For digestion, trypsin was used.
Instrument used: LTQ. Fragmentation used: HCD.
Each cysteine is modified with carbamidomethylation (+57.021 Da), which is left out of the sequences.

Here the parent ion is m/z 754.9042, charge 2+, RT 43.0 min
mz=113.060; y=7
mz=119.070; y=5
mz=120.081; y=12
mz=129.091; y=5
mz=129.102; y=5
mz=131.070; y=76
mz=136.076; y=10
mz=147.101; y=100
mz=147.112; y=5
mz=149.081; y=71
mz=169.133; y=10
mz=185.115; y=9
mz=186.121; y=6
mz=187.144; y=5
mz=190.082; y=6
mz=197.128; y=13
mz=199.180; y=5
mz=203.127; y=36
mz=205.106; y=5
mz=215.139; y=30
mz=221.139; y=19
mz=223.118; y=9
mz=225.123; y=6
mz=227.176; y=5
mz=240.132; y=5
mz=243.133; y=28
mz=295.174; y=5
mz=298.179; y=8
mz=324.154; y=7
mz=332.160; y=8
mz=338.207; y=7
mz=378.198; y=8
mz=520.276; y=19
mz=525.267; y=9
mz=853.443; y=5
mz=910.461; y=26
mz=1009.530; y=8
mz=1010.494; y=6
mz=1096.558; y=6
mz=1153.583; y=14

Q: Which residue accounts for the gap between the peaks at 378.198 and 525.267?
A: Subtraction gives 147.069, which matches the residue mass of phenylalanine (F) (147.068).

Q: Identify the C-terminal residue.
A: Lysine, written K.

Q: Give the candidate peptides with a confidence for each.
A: ELLGSVGSLQFSSGK
Confidence: 0.99
Not ruled out: none

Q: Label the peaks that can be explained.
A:
| m/z | ion |
|---|---|
| 147.112 | y1 |
| 378.198 | y4 |
| 525.267 | y5 |
| 853.443 | y8 |
| 910.461 | y9 |
| 1009.530 | y10 |
| 1096.558 | y11 |
| 1153.583 | y12 |
| 243.133 | b2 |
| 129.102 | y1-H2O |
| 225.123 | b2-H2O |
| 338.207 | b3-H2O |
| 215.139 | a2 |
| 120.081 | imm F |

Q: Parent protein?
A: Activator of Hsp90 ATPase AHSA1-like N-terminal domain-containing protein (At5g58110, A0A178UFG4), residues 73 to 87; it is shared, with other genes numbering 1.

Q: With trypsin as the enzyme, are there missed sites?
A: None were missed.

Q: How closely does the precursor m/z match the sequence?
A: Referenced to the computed m/z of 754.9014, the error is +3.7 ppm.

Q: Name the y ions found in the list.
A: y1, y4, y5, y8, y9, y10, y11 and y12.